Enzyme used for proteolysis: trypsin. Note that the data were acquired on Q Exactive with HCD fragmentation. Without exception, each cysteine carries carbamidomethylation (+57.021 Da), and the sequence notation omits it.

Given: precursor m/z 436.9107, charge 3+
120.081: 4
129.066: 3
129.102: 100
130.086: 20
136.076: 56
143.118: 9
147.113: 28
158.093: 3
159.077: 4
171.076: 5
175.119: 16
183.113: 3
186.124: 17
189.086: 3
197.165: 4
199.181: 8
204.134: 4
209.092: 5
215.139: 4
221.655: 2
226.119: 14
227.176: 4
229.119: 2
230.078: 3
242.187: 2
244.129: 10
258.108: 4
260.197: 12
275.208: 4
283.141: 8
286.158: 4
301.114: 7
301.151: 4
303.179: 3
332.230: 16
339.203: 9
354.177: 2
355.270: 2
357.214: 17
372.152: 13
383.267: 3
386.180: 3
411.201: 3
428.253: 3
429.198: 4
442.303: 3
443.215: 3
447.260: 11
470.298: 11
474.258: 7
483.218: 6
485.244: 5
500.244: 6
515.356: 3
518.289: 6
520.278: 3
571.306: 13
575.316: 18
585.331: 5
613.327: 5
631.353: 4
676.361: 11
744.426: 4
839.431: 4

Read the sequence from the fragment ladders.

Converting the precursor at m/z 436.9107 (3+) to neutral mass gives 1307.710 Da.

From the C-terminus, the y series, with water plus one proton (19.018) as its origin:
y1 147.113: +128.095 = K
y2 275.208: +128.095 = K
y3 332.230: +57.022 = G
y4 447.260: +115.030 = D
y5 518.289: +71.029 = A
y6 575.316: +57.027 = G
y7 676.361: +101.045 = T
y8 839.431: +163.070 = Y
From the final y ion to the full peptide (MH+): 469.29 = a gap of unknown composition

Here is the b series, read from the N-terminus and starting from a proton (1.007):
b2 244.129: +243.122 = maybe D + K, or R + S; order not shown
b3 357.214: +113.085 = L/I
b4 470.298: +113.084 = L/I

Result: <243.122>LLYTGADGKK, incomplete where a mass is shown. Leu and Ile weigh the same, so both are written L.

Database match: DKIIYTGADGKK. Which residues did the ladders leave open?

DK accounts for the 243.122 gap (calc. 243.122).
Its calculated mass is 1307.709 Da, and the precursor gives 1307.710.

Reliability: very strong
Labelled peaks:
| m/z | ion |
|---|---|
| 147.113 | y1 |
| 275.208 | y2 |
| 332.230 | y3 |
| 447.260 | y4 |
| 518.289 | y5 |
| 575.316 | y6 |
| 676.361 | y7 |
| 839.431 | y8 |
| 244.129 | b2 |
| 357.214 | b3 |
| 470.298 | b4 |
| 129.102 | y1-H2O |
| 130.086 | y1-NH3 |
| 226.119 | b2-H2O |
| 339.203 | b3-H2O |
| 442.303 | a4 |
| 129.066 | internal GA |
| 159.077 | internal TG |
| 186.124 | internal GK |
| 199.181 | internal II-CO |
| 227.176 | internal II |
| 242.187 | internal KI |
| 301.114 | internal GADG |
| 301.151 | internal DGK |
| 355.270 | internal KII |
| 136.076 | Imm-Y |
Another precursor seems to contribute: KNDAAILK, charge 2, m/z 436.76; its peaks: y2 260.197, b5 500.244, y5 515.356, b6 613.327, y7 744.426